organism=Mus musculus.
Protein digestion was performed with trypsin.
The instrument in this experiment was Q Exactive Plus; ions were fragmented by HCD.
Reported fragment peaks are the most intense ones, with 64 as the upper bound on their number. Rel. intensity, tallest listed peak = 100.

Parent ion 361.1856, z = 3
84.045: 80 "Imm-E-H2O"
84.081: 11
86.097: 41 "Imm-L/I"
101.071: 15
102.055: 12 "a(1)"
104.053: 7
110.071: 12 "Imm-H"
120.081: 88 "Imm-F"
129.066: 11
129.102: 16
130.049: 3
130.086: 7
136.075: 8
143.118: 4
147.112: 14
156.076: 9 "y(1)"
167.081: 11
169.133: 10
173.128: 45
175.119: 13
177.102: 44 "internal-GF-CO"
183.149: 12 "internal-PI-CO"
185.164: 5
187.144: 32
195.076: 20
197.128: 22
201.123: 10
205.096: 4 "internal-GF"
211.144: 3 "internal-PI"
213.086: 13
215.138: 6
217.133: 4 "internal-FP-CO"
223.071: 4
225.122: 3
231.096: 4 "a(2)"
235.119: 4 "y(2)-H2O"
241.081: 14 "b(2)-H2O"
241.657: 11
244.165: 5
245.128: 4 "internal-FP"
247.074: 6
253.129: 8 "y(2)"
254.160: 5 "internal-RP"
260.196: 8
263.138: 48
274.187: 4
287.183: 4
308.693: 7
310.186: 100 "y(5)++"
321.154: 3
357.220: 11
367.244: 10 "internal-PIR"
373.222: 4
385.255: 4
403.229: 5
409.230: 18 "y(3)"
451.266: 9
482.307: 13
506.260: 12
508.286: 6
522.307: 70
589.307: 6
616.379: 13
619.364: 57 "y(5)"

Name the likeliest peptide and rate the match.
EEGFPIRPH - very high

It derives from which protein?
Leucine-rich PPR motif-containing protein, mitochondrial (Lrpprc, Q6PB66), residues 431 to 439.

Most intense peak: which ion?
The annotation at m/z 310.186 is y(5)++, which stands for the last 5 residues (PIRPH), charge 2+.

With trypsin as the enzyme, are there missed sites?
No, none.